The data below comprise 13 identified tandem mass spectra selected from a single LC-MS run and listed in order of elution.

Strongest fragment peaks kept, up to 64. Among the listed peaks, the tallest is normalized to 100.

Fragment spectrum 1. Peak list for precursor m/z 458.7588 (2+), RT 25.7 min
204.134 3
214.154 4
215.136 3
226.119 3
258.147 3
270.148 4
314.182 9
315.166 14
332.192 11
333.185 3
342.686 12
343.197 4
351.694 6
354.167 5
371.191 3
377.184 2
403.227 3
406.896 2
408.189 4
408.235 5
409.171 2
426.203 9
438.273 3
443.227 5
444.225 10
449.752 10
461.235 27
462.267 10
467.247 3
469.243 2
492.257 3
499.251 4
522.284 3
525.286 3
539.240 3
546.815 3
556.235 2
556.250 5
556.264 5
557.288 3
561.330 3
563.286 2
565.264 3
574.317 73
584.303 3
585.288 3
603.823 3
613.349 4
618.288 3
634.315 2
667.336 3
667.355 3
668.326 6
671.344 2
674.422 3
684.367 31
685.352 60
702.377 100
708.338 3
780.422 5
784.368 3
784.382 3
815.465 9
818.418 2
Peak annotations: 204.134 = y2 +GK; 332.192 = y3 +Q; 461.235 = y4 +E; 574.317 = y5 +L; 702.377 = y6 +Q; 351.694 = y6^2; 815.465 = y7 +L; 408.235 = y7^2; 215.136 = b2 +TL; 343.197 = b3 +Q; 314.182 = y3-H2O; 315.166 = y3-NH3; 443.227 = y4-H2O; 557.288 = y5-NH3; 684.367 = y6-H2O; 685.352 = y6-NH3; 342.686 = y6-H2O^2; 438.273 = b4-H2O; 449.752 = prec-H2O^2; 371.191 = int. QLE; 499.251 = int. QLEQ
Best hit: TLQLEQGK
Estimated confidence: 99%
Calculated mass: 915.5025 Da
Explained intensity: 72%
Backbone bonds with an ion: 6 of 7
From protein: Pyrophosphate--fructose 6-phosphate 1-phosphotransferase (pfp, A0AB35C4Z3)
Position in protein: 540-547

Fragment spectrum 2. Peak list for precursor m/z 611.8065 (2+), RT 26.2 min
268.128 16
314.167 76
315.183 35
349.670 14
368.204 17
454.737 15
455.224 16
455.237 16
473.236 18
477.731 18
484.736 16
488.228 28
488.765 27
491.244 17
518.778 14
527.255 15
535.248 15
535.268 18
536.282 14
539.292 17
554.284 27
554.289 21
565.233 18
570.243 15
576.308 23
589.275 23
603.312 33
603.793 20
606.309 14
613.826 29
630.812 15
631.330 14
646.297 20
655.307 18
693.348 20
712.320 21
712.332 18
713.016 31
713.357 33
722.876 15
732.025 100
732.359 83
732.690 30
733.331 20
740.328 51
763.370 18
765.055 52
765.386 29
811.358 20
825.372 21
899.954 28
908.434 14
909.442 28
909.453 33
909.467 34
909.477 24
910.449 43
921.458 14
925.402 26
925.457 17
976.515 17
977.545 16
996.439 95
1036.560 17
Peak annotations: 740.328 = y6; 811.358 = y7 +A; 925.402 = y8 +N; 996.439 = y9 +A
Best hit: IIANAEESGYR
Estimated confidence: 90%
Calculated mass: 1221.5990 Da
Explained intensity: 11%
Backbone bonds with an ion: 4 of 10
From protein: Peptidylprolyl isomerase (CE91St7_28720, A0A076IK43)
Position in protein: 497-507

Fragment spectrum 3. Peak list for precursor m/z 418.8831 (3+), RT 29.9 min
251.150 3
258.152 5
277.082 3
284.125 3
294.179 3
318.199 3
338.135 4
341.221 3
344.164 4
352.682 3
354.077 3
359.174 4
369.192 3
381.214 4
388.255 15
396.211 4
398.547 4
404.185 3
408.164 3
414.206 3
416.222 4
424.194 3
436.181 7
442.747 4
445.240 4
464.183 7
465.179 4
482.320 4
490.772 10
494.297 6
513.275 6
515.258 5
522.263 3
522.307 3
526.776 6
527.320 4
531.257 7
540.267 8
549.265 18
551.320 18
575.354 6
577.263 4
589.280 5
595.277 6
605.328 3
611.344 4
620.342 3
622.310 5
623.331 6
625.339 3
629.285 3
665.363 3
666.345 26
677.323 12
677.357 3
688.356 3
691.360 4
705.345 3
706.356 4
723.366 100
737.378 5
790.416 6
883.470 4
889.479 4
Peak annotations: 540.267 = y4; 677.323 = y5 +H; 790.416 = y6 +L; 889.479 = y7 +V; 445.240 = y7^2; 526.776 = y8^2 +Y; 522.263 = y4-H2O
Best hit: TTYVLHYTEK
Estimated confidence: 90%
Calculated mass: 1253.6292 Da
Explained intensity: 10%
Backbone bonds with an ion: 5 of 9

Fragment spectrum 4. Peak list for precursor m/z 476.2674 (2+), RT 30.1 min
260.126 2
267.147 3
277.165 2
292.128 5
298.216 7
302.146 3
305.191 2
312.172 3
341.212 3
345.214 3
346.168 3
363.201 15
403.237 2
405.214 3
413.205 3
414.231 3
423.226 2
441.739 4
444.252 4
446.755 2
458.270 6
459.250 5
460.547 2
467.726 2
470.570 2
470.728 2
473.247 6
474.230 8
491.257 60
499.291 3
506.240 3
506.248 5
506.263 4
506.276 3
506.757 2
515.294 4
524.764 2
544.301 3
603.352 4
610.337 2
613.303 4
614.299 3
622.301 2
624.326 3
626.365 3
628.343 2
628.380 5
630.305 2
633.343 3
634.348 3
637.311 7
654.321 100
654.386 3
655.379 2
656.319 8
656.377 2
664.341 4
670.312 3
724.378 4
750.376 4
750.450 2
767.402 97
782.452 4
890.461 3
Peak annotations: 363.201 = y3 +TSR; 491.257 = y4 +Q; 654.321 = y5 +Y; 767.402 = y6 +L; 298.216 = b3 +ALL; 346.168 = y3-NH3; 473.247 = y4-H2O; 474.230 = y4-NH3; 750.376 = y6-NH3; 292.128 = int. YQ; 405.214 = int. LYQ; 506.263 = int. LYQT
Best hit: ALLYQTSR
Estimated confidence: 99%
Calculated mass: 950.5185 Da
Explained intensity: 65%
Backbone bonds with an ion: 4 of 7

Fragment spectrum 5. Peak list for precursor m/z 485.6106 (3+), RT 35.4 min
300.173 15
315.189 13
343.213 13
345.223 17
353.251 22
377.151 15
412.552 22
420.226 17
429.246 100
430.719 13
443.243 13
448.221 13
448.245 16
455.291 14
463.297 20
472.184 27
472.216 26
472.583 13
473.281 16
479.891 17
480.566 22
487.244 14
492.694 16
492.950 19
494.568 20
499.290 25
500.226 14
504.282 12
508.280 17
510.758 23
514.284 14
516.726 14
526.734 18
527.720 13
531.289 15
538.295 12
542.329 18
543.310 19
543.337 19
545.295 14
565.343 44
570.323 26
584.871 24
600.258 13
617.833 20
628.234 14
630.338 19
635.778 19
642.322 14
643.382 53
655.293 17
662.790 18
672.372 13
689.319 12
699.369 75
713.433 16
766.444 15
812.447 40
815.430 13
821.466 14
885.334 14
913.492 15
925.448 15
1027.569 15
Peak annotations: 429.246 = y4; 542.329 = y5 +I; 643.382 = y6 +T; 499.290 = b5; 570.323 = b6 +A; 699.369 = b7 +E; 812.447 = b8 +I; 913.492 = b9 +T; 448.245 = b9-H2O^2; 617.833 = b12-NH3^2
Best hit: KVGDVAEITIPQGK
Estimated confidence: 90%
Calculated mass: 1453.8140 Da
Explained intensity: 30%
Backbone bonds with an ion: 6 of 13
From protein: Transcription elongation factor GreA (greA, A0A5C6KY79)
Position in protein: 131-144

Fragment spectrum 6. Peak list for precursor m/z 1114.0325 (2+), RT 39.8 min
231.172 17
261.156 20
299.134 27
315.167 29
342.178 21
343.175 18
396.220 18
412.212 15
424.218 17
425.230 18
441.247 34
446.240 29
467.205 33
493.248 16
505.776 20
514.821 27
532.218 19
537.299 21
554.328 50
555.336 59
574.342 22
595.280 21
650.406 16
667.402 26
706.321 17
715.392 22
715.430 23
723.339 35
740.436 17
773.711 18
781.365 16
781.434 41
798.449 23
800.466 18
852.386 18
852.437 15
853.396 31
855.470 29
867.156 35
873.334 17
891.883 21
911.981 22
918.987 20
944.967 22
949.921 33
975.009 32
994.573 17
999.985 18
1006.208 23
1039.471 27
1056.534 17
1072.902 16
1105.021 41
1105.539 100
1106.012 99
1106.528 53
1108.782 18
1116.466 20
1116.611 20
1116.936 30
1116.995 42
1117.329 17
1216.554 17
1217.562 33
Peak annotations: 261.156 = y2 +NK; 446.240 = y4 +NA; 723.339 = y6 +NY; 852.386 = y7 +E; 999.985 = y18^2; 342.178 = b3 +NNI; 441.247 = b4 +V; 554.328 = b5 +L; 667.402 = b6 +L; 798.449 = b7 +M; 855.470 = b8 +G; 315.167 = y3-NH3; 706.321 = y6-NH3; 424.218 = b4-NH3; 537.299 = b5-NH3; 781.434 = b7-NH3; 1105.021 = prec-H2O^2; 1105.539 = prec-NH3^2
Best hit: NNIVLLMGHGNPDENYNANK
Estimated confidence: 99%
Calculated mass: 2226.0488 Da
Explained intensity: 33%
Backbone bonds with an ion: 11 of 19

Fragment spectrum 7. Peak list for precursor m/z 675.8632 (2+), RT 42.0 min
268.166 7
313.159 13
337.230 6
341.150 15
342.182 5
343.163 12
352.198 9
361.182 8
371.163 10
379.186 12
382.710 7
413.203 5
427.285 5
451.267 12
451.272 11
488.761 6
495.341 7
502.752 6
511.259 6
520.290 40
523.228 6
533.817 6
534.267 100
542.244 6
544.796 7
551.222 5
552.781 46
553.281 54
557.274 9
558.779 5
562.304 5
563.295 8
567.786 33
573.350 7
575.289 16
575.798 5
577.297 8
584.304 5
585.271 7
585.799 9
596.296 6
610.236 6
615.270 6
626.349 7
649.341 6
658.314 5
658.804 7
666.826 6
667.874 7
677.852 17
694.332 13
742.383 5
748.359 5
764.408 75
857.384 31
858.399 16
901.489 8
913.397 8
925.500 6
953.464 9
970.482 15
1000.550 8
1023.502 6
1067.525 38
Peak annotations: 694.332 = y6; 857.384 = y7 +Y; 970.482 = y8 +I; 1067.525 = y9 +P; 534.267 = y9^2; 953.464 = y8-NH3; 268.166 = int. GIP
Best hit: LGIPIYTESETK
Estimated confidence: 90%
Calculated mass: 1349.7078 Da
Explained intensity: 24%
Backbone bonds with an ion: 4 of 11

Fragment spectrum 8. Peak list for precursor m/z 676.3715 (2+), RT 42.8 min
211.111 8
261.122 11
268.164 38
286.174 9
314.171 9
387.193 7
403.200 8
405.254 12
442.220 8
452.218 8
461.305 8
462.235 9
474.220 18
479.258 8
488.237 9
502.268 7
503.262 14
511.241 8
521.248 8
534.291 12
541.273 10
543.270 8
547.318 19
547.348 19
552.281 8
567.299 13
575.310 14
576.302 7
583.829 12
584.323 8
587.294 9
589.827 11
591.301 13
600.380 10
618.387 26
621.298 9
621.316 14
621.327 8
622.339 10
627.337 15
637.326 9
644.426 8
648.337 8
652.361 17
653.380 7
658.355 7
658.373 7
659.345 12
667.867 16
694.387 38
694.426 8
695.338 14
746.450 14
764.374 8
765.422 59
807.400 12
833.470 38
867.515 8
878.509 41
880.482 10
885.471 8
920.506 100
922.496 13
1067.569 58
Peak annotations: 547.318 = y5; 694.387 = y6 +F; 765.422 = y7 +A; 878.509 = y8 +I; 576.302 = y11^2 +SGE; 474.220 = b5; 587.294 = b6 +I; 567.299 = y11-H2O^2; 314.171 = int. EIA
Best hit: VTSGEIAFSTLAR
Estimated confidence: 90%
Calculated mass: 1350.7143 Da
Explained intensity: 22%
Backbone bonds with an ion: 5 of 12
Likely also present: VSVFSSQASSLIK, 2+, precursor 676.88. Ions: 286.174 = b3; 833.470 = y8; 920.506 = y9; 1067.569 = y10

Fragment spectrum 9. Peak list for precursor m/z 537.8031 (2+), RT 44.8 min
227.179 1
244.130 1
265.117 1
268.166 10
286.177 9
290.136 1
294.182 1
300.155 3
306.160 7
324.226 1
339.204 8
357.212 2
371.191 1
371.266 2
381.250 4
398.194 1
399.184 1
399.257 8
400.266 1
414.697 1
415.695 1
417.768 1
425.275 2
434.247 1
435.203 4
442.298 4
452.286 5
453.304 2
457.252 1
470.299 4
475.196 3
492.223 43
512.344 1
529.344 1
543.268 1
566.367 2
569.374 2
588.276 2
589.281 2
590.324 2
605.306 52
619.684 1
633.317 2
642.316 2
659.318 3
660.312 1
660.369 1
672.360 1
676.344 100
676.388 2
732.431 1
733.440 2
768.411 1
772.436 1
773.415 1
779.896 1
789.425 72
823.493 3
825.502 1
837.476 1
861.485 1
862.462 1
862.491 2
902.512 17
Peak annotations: 306.160 = y2 +MR; 435.203 = y3 +E; 492.223 = y4 +G; 605.306 = y5 +L; 676.344 = y6 +A; 789.425 = y7 +L; 902.512 = y8 +I; 286.177 = b3 +ATI; 399.257 = b4 +L; 470.299 = b5 +A; 475.196 = y4-NH3; 588.276 = y5-NH3; 659.318 = y6-NH3; 268.166 = b3-H2O; 381.250 = b4-H2O; 452.286 = b5-H2O; 371.266 = a4; 300.155 = int. LGE; 371.191 = int. ALGE
Best hit: ATILALGEMR
Estimated confidence: 99%
Calculated mass: 1073.5903 Da
Explained intensity: 83%
Backbone bonds with an ion: 7 of 9
From protein: Small ribosomal subunit protein uS5 (rpsE, A0A413GVP8)
Position in protein: 144-153

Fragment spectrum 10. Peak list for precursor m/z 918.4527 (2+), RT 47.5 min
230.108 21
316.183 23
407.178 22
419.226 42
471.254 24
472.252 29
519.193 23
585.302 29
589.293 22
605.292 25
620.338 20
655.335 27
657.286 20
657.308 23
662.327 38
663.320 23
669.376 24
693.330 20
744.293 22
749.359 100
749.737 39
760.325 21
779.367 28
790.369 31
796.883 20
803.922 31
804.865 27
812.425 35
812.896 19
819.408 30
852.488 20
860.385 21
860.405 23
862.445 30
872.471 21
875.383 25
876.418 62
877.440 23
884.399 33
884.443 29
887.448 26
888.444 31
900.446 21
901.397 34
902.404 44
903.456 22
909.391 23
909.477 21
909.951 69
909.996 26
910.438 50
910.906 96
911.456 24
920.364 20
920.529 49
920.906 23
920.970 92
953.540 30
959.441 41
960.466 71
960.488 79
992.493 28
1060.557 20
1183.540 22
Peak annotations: 790.369 = y7; 903.456 = y8 +L; 960.466 = y9 +G; 407.178 = b3 +QMF; 876.418 = b7; 760.325 = b6-NH3; 909.951 = prec-NH3^2
Best hit: QMFLQEVGLEESGVNR
Estimated confidence: 90%
Calculated mass: 1834.8883 Da
Explained intensity: 14%
Backbone bonds with an ion: 4 of 15
From protein: Ribosome-binding ATPase YchF (ychF, A0A076J2Q7)
Position in protein: 257-272

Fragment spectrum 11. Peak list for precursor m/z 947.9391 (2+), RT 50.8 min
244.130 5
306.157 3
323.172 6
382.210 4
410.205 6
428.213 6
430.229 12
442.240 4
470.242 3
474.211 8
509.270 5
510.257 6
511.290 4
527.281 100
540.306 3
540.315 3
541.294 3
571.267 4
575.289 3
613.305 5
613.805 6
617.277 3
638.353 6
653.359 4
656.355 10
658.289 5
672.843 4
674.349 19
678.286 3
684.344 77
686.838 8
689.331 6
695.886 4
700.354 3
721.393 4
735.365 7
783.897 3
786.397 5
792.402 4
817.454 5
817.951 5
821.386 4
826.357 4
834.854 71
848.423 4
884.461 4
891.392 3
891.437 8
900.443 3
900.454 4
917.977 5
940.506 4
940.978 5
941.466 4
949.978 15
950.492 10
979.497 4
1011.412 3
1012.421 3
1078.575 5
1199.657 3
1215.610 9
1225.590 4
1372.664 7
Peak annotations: 306.157 = y2 +MR; 678.286 = y6; 1011.412 = y9 +GEF; 834.854 = y14^2; 891.392 = y15^2 +I; 721.393 = b6; 884.461 = b7 +Y; 941.466 = b8 +G; 540.315 = b5-H2O; 1012.421 = y9+i
Best hit: IIPSFYYGEFEAGDMR
Estimated confidence: 90%
Calculated mass: 1893.8607 Da
Explained intensity: 18%
Backbone bonds with an ion: 7 of 15

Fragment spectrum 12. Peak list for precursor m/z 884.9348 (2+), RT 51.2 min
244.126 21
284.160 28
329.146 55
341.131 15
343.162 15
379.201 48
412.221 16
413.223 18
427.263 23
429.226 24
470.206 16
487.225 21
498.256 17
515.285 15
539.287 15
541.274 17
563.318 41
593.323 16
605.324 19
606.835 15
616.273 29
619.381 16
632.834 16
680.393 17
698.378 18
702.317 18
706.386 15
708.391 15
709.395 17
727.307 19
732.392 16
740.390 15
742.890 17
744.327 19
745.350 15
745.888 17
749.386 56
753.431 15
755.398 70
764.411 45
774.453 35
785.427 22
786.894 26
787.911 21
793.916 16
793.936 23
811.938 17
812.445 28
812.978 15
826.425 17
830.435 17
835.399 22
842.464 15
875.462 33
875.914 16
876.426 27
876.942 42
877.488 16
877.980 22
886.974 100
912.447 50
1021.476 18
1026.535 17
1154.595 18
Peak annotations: 379.201 = y3 +TMK; 563.318 = y5 +AL; 749.386 = y7 +GE; 912.447 = y8 +Y; 835.399 = y14^2; 329.146 = b3 +VND; 616.273 = b5 +WT; 744.327 = b6 +Q; 727.307 = b6-NH3; 876.426 = prec-NH3^2
Best hit: VNDWTQLYGEALTMK
Estimated confidence: 99%
Calculated mass: 1767.8502 Da
Explained intensity: 24%
Backbone bonds with an ion: 8 of 14

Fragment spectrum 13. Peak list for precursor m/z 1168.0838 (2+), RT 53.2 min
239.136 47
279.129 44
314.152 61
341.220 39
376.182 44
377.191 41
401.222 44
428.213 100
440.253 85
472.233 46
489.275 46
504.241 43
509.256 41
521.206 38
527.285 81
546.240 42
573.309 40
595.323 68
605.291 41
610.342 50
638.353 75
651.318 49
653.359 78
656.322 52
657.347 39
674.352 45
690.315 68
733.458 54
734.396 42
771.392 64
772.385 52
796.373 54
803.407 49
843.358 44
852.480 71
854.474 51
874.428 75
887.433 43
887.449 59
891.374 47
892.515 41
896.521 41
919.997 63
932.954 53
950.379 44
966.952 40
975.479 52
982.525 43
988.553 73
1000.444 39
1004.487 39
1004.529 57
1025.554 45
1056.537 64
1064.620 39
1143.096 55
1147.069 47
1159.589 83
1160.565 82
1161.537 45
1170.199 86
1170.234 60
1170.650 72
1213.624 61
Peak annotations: 690.315 = y5; 1213.624 = y10; 573.309 = b6; 674.352 = b7 +T; 803.407 = b8 +E; 874.428 = b9 +A; 975.479 = b10 +T; 509.256 = y4-H2O; 1159.589 = prec-NH3^2
Best hit: SPAGIFTEATFPIAEIYNEHK
Estimated confidence: 85%
Alternative assignments: something else, 15%
Calculated mass: 2334.1532 Da
Explained intensity: 15%
Backbone bonds with an ion: 7 of 20

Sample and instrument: The origin of the sample is Phocaeicola dorei CL02T00C15. The study asks how Bacteroides species change Clostridioides difficile toxin expression in mixed biofilms. Proteomics compares Phocaeicola (Bacteroides) dorei biofilms grown alone with biofilms co-cultured with C. difficile, three biological replicates each. Biofilms in SAB+ medium under anaerobic conditions; tryptic digestion; label-free nanoLC (C18 PepSep) coupled to timsTOF Pro in DDA-PASEF mode. Protein digestion was performed with trypsin. Run on timsTOF Pro.